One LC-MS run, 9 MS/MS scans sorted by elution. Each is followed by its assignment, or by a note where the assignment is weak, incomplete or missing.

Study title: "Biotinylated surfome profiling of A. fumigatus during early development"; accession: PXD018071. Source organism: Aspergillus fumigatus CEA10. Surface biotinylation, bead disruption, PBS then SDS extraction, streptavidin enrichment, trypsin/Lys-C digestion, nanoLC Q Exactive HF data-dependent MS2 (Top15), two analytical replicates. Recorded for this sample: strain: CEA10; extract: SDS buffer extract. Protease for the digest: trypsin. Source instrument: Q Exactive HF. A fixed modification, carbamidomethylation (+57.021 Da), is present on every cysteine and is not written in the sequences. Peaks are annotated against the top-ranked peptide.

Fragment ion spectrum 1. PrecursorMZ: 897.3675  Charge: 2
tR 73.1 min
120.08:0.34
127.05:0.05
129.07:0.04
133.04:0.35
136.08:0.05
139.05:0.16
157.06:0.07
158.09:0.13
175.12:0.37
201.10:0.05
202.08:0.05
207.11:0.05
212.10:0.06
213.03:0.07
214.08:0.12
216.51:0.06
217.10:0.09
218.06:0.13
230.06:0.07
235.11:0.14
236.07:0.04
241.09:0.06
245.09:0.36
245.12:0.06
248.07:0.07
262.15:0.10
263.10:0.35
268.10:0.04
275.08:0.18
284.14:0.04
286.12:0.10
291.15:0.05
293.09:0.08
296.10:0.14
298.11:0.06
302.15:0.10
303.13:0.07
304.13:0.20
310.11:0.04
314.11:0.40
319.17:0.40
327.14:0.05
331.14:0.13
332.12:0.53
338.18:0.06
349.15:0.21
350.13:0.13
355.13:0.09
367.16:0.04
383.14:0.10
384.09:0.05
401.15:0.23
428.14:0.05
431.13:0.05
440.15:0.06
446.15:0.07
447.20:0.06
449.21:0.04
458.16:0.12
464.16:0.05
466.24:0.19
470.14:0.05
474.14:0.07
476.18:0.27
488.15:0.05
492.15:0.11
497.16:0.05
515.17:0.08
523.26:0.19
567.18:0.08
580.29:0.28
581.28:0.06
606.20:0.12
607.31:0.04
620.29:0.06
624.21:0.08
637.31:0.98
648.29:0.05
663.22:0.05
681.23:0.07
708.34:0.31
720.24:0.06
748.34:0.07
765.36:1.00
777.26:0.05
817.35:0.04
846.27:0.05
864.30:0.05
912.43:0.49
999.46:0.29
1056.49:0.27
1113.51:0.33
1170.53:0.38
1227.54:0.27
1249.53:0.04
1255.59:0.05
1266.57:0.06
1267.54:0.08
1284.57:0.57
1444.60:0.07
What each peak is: y1 = 175.12, y2 = 262.15, y3 = 319.17, y4 = 466.24, y5 = 523.26, y6 = 580.29, y7 = 637.31, y8 = 708.34, y9 = 765.36, y10 = 912.43, y11 = 999.46, y12 = 1056.49, y13 = 1113.51, y14 = 1170.53, y15 = 1227.54, y16 = 1284.57, y17 = 1444.60, b2 = 263.10, b3 = 350.13, b5 = 567.18, b6 = 624.21, b7 = 681.23, y1-NH3 = 158.09, y3-NH3 = 302.15, y4-NH3 = 449.21, y7-NH3 = 620.29, y9-NH3 = 748.34, y16-H2O = 1266.57, y16-NH3 = 1267.54, b2-H2O = 245.09, b3-H2O = 332.12, b4-H2O = 492.15, b6-H2O = 606.20, b7-H2O = 663.22, b8-H2O = 720.24, b9-H2O = 777.26, b10-H2O = 864.30, a2 = 235.11, int(GA) = 129.07, int(GGS) = 202.08, int(CG) = 218.06, int(SC-H2O) = 230.06, int(SC) = 248.07, int(CGG) = 275.08, int(GGSF) = 349.15, F immonium = 120.08, C(cam) immonium = 133.04
Shortlist:
1) [Formyl]-FSSCGGGGGSFGAGGGFGSR [55%]
2) FSS[Formyl]CGGGGGSFGAGGGFGSR [15%]
3) FS[Formyl]SCGGGGGSFGAGGGFGSR [15%]
Positional isomers that this scan does not fully resolve.
Protein: Keratin, type II cytoskeletal 1 (KRT1, P04264); Residues: 46-65

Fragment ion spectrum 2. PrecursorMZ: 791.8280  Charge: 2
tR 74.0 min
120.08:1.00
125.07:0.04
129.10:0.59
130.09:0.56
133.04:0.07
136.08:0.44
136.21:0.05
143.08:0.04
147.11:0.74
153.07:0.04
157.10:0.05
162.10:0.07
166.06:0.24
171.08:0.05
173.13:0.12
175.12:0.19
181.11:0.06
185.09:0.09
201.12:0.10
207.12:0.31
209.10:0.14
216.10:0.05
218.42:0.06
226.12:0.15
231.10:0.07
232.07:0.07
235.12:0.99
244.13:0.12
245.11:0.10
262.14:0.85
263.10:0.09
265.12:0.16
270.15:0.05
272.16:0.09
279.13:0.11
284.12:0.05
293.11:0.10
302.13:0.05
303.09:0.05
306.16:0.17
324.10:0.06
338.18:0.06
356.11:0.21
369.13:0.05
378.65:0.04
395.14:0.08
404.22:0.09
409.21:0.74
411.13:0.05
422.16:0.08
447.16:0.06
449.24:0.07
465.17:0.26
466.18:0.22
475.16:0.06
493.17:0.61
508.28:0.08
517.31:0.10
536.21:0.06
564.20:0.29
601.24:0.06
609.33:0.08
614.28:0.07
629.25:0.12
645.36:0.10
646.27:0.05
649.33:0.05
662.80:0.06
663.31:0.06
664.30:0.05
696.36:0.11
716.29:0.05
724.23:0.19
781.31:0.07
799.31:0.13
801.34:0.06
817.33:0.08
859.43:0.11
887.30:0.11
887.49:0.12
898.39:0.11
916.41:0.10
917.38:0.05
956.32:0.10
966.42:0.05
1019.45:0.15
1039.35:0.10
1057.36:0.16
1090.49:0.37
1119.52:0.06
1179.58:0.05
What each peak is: y1 = 147.11, y2 = 262.14, y3 = 409.21, y4 = 508.28, y5 = 609.33, y6 = 696.36, y7 = 859.43, y8 = 1019.45, y9 = 1090.49, y10++ = 614.28, y11++ = 662.80, b3 = 356.11, b4 = 493.17, b5 = 564.20, b6 = 724.23, b7 = 887.30, y1-H2O = 129.10, y1-NH3 = 130.09, y2-H2O = 244.13, y2-NH3 = 245.11, b4-H2O = 475.16, b8-H2O = 956.32, b9-H2O = 1057.36, a4 = 465.17, a5 = 536.21, int(TV-CO) = 173.13, int(HA-CO) = 181.11, int(TV) = 201.12, int(PH-CO) = 207.12, int(HA) = 209.10, int(AC) = 232.07, int(PH) = 235.12, int(FD) = 263.10, int(PHA) = 306.16, int(CY) = 324.10, int(HAC) = 369.13, int(ACY) = 395.14, int(CYS) = 411.13, int(PHAC) = 466.18, int(PHACY) = 629.25, int(PHACYS) = 716.29, F immonium = 120.08, C(cam) immonium = 133.04, Y immonium = 136.08
Shortlist:
1) [Formyl]-DDPHACYSTVFDK [85%]
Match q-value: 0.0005; Protein: Albumin (ALB, P02769); Residues: 387-399; Residues the ladder does not order: D1-D2

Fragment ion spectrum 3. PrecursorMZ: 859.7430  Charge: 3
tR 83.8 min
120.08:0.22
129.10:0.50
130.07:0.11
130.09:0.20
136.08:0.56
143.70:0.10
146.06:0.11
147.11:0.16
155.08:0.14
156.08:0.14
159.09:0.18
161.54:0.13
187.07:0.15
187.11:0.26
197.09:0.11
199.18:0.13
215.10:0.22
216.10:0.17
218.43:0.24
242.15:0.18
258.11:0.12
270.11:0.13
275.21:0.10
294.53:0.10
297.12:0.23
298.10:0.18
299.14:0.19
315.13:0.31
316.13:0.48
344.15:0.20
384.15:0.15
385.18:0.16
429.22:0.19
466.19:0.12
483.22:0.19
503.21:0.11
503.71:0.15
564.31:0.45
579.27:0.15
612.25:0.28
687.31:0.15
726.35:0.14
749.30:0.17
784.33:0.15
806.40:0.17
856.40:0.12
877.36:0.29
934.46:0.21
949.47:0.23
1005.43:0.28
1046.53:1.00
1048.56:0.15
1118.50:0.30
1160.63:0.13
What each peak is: y1 = 147.11, y5 = 564.31, y9 = 949.47, y10 = 1046.53, b2 = 215.10, b3 = 344.15, b5 = 612.25, b6 = 749.30, b7 = 877.36, b8 = 1005.43, b8++ = 503.21, b9 = 1118.50, y1-H2O = 129.10, y1-NH3 = 130.09, b2-H2O = 197.09, a2 = 187.11, int(PGD) = 270.11, int(QEG-H2O) = 297.12, int(QEG) = 315.13, int(PGDN) = 384.15, int(PGDNV) = 483.22, F immonium = 120.08
Shortlist:
1) [Formyl]-SVEMHHQQLQEGVPGDNVGFNVK [90%]
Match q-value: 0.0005; Protein: Elongation factor 1-alpha (TEF1, A0A229Y823); Residues: 290-312; Residues the ladder does not order: S1-V2, M4-H5, Q10-V13, G15-V18, G19-V22

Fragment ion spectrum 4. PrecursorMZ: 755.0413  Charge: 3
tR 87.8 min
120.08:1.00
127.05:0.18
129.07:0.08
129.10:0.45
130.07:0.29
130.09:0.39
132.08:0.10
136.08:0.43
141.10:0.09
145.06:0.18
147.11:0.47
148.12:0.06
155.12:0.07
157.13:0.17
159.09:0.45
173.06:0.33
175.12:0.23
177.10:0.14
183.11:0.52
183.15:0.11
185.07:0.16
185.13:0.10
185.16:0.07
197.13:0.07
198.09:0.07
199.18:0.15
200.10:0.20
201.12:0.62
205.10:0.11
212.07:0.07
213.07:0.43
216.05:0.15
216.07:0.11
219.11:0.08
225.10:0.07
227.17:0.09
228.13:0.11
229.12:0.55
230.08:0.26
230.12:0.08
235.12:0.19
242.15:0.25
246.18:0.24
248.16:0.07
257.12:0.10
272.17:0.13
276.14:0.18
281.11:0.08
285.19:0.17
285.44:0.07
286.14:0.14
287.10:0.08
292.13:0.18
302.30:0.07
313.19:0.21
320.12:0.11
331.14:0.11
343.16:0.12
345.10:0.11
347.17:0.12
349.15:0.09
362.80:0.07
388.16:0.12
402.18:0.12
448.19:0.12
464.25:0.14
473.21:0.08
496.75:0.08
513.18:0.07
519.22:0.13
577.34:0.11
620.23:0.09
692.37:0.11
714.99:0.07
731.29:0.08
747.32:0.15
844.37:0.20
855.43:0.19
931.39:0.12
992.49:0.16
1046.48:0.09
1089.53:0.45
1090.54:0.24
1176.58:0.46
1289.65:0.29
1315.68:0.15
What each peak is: y1 = 147.11, y2 = 246.18, y5 = 577.34, y6 = 692.37, y7 = 855.43, y8 = 992.49, y8++ = 496.75, y9 = 1089.53, y10 = 1176.58, y11 = 1289.65, b2 = 229.12, b3 = 286.14, b4 = 343.16, y1-H2O = 129.10, y1-NH3 = 130.09, a2 = 201.12, int(AGA) = 200.10, int(DGG) = 230.08, int(GAI) = 242.15, int(GFA) = 276.14, int(GGN[Deamidated]G) = 287.10, int(AGAI) = 313.19, int(N[Deamidated]GF) = 320.12, int(DGGN[Deamidated]) = 345.10, int(FAGA) = 347.17, int(PHYDSM) = 731.29, F immonium = 120.08, Y immonium = 136.08
Shortlist:
1) LDGGN[Deamidated]GFAGAIISPHYDSMLVK [90%]
Protein: Pyruvate carboxylase (KXV57_001557, A0A8H4IDC9); Residues: 414-435; Residues the ladder does not order: L1-D2, N5-I11, S18-L20

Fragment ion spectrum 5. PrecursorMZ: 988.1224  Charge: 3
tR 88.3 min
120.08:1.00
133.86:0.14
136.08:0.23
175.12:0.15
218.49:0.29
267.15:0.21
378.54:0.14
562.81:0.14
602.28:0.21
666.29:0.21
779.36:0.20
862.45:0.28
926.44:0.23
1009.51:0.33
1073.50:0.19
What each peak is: y1 = 175.12, y5 = 666.29, y7 = 926.44, y8 = 1073.50, b8 = 779.36, y8-CH4SO = 1009.51, y9-NH3++ = 602.28, F immonium = 120.08, Y immonium = 136.08
Shortlist:
1) YGSAGTIEYLVDDETGAFFFLEM[Oxidation]NTR [60%]

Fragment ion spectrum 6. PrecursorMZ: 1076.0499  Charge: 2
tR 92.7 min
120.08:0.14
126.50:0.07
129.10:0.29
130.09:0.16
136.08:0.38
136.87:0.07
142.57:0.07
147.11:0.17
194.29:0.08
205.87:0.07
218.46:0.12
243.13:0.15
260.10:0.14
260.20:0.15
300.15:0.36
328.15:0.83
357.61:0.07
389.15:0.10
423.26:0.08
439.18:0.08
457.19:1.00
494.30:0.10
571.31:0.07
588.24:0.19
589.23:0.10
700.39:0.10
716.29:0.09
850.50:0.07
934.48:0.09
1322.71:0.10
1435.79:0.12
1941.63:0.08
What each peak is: y1 = 147.11, y2 = 260.20, y3 = 423.26, y4 = 494.30, y11 = 1322.71, y12 = 1435.79, b3 = 328.15, b4 = 457.19, b5 = 588.24, b6 = 716.29, y1-H2O = 129.10, y1-NH3 = 130.09, b4-H2O = 439.18, a3 = 300.15, int(LE) = 243.13, int(MQ) = 260.10, int(EMQ) = 389.15, Y immonium = 136.08
Shortlist:
1) [Formyl]-ADLEMQIESLKEELAYLK [90%]
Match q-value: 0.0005; Protein: Keratin, type I cytoskeletal 14 (KRT14, P02533); Residues: 233-250; Residues the ladder does not order: A1-L3, E8-L14

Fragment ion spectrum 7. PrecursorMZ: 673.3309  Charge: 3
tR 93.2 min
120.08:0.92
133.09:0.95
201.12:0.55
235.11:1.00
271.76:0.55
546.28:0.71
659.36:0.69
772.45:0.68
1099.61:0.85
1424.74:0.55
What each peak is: y4 = 546.28, y5 = 659.36, y6 = 772.45, y9 = 1099.61, a2 = 235.11, F immonium = 120.08
Shortlist:
1) DFNN[Deamidated]GEQLPVMILANWR [70%]
2) DFN[Deamidated]NGEQLPVMILANWR [15%]
Protein: Acetyl-CoA carboxylase (CUT6, A0A9P8NP38); Residues: 1969-1985

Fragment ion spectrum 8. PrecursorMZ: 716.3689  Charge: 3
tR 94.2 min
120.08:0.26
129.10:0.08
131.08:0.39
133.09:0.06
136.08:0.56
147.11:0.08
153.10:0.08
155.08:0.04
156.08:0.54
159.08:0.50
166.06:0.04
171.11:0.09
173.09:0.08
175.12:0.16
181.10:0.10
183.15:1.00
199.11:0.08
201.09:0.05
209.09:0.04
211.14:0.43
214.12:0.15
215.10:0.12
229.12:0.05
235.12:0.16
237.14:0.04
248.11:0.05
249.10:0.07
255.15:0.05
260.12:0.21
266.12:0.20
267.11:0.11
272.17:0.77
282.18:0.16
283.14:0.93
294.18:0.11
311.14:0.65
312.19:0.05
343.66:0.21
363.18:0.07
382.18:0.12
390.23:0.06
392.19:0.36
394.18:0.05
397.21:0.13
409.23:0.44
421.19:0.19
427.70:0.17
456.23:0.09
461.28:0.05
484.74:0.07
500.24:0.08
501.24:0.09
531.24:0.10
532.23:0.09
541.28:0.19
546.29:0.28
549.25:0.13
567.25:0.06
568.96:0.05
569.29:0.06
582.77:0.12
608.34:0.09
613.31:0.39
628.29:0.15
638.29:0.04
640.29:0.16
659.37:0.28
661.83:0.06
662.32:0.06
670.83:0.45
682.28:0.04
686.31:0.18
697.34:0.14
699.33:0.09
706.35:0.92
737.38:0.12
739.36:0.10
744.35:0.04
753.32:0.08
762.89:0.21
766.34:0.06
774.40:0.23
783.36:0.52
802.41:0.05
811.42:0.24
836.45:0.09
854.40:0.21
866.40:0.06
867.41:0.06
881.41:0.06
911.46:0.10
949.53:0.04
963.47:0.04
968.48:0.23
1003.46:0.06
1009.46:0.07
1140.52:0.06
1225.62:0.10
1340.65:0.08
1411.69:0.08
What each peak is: y1 = 147.11, y4 = 390.23, y5 = 461.28, y6 = 608.34, y7 = 737.38, y8 = 836.45, y9 = 949.53, b2 = 237.14, b6 = 640.29, b7 = 739.36, b8 = 867.41, y1-H2O = 129.10, F immonium = 120.08
Shortlist:
1) VHGMTNVQAEELVEFASGVK with an M+2 precursor [90%]
Protein: ATP synthase subunit alpha (ATP1, A0A9P8NLK0); Residues: 120-139; Residues the ladder does not order: V1-H2, G3-N6, A9-E11, S17-V19

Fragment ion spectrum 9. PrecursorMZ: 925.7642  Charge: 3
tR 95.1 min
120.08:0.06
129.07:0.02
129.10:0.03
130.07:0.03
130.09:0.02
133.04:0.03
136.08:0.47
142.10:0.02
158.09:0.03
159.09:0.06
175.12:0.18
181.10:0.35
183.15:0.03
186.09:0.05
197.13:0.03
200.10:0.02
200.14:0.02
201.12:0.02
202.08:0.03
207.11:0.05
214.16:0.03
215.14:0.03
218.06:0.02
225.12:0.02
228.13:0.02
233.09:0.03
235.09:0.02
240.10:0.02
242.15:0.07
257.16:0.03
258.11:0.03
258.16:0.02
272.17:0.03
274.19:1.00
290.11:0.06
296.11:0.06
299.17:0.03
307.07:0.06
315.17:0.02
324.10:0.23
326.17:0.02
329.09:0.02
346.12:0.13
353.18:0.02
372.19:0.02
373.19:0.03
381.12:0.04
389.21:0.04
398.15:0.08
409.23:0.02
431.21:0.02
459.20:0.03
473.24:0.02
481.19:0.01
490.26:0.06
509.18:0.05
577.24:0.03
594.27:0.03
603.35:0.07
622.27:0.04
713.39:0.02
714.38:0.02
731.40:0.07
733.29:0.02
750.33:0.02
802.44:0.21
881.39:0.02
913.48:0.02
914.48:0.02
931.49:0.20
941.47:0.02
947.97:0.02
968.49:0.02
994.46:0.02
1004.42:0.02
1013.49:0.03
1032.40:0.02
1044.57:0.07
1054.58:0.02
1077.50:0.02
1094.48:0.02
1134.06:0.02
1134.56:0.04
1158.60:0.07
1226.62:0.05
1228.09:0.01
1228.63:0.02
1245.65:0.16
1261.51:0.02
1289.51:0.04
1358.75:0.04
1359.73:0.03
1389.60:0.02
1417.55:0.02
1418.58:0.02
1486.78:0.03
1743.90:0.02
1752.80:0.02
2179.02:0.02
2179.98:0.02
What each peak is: y1 = 175.12, y2 = 274.19, y3 = 389.21, y4 = 490.26, y5 = 603.35, y6 = 731.40, y7 = 802.44, y8 = 931.49, y9 = 1044.57, y10 = 1158.60, y11 = 1245.65, y12 = 1358.75, y13 = 1486.78, y16++ = 947.97, y17++ = 1013.49, y18++ = 1077.50, y19++ = 1134.06, y21++ = 1226.62, b2 = 324.10, b3 = 381.12, b4 = 509.18, b5 = 622.27, b6 = 750.33, b8 = 994.46, b10 = 1289.51, b11 = 1417.55, y1-NH3 = 158.09, y2-NH3 = 257.16, y3-NH3 = 372.19, y4-NH3 = 473.24, y6-H2O = 713.39, y6-NH3 = 714.38, y8-H2O = 913.48, y11-NH3 = 1228.63, b6-NH3 = 733.29, a2 = 296.11, a4 = 481.19, a5 = 594.27, a10 = 1261.51, int(GQ) = 186.09, int(IT-H2O) = 197.13, int(AQ) = 200.10, int(NL-CO) = 200.14, int(IS) = 201.12, int(SN) = 202.08, int(QL-CO) = 214.16, int(IT) = 215.14, int(CG) = 218.06, int(NL) = 228.13, int(QL) = 242.15, int(GQL) = 299.17, int(ISN) = 315.17, int(CGQ) = 346.12, int(LQM) = 373.19, int(CGQL) = 459.20, C(cam) immonium = 133.04, Y immonium = 136.08, y8-H2O isotope = 914.48, y19++ isotope = 1134.56
Shortlist:
1) YCGQLQMIQEQISNLEAQITDVR with a calcium ion in place of two protons (+37.947 Da) (unlocalised) [90%]
Protein: Keratin, type I cytoskeletal 9 (KRT9, P35527); Residues: 405-427